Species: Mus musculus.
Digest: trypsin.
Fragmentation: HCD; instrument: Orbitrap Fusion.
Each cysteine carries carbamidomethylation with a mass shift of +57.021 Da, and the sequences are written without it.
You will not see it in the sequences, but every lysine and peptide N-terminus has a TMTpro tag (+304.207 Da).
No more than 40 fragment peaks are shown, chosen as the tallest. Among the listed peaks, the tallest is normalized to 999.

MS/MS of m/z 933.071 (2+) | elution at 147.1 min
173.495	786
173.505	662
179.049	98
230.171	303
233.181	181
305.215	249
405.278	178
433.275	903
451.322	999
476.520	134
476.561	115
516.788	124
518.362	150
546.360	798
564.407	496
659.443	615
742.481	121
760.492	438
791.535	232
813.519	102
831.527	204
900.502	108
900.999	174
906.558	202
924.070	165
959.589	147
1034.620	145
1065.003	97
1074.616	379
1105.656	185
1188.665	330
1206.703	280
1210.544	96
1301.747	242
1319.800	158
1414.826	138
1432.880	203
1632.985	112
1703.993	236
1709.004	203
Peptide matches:
1) QIITAQDNIIK | confident
Modifications: only the fixed ones; Matched intensity: 70%; Backbone bonds with an ion: 10 of 10; Protein: Structural maintenance of chromosomes protein 2 (Smc2, Q8CG48); Order not fixed by the main ion series: none
Ions assigned:
- cleaved tag, 305.215
- a(1), 405.278
- b(1), 433.275
- y(1), 451.322
- a(2), 518.362
- b(2), 546.360
- y(2), 564.407
- b(3), 659.443
- b(4)-H2O, 742.481
- b(4), 760.492
- y(4), 791.535
- b(5)-H2O, 813.519
- b(5), 831.527
- y(5), 906.558
- p-H2O++, 924.070
- b(6), 959.589
- y(6), 1034.620
- b(7), 1074.616
- y(7), 1105.656
- b(8), 1188.665
- y(8), 1206.703
- b(9), 1301.747
- y(9), 1319.800
- b(10), 1414.826
- y(10), 1432.880